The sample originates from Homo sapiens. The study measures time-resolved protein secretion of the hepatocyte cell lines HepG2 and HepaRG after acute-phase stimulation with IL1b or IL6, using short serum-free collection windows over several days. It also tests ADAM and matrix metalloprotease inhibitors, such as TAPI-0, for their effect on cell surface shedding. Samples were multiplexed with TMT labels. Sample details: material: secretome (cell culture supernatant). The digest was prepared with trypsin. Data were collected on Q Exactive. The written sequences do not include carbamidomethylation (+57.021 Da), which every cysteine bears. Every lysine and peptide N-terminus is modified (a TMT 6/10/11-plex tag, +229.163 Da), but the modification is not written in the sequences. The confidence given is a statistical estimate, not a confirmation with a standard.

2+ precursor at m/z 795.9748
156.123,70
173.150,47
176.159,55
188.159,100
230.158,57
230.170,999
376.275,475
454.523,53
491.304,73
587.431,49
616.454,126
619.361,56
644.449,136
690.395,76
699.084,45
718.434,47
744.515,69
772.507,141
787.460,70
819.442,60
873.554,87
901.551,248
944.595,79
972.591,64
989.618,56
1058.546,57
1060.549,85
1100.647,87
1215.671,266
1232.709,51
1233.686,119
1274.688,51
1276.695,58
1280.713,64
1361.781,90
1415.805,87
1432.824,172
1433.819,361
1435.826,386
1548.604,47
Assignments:
| m/z | ion |
|---|---|
| 230.170 | tag ion |
| 376.275 | y1 |
| 491.304 | y2 |
| 616.454 | a2 |
| 619.361 | y3 |
| 644.449 | b2 |
| 690.395 | y4 |
| 744.515 | a3 |
| 772.507 | b3 |
| 787.460 | precursor-17^2 |
| 819.442 | y5 |
| 873.554 | a4 |
| 901.551 | b4 |
| 944.595 | a5 |
| 972.591 | b5 |
| 1100.647 | b6 |
| 1215.671 | b7 |
Top hit: GKQEAQDK
Probability correct: 99%
Modified residues: only the fixed ones
Formula: C60[13C]12H122N15[15N]3O21
Error: +0.3 ppm
Bonds covered: 6 of 7
Protein: Intersectin-1 (ITSN1, Q15811)
Order not fixed by the main ion series: G1-K2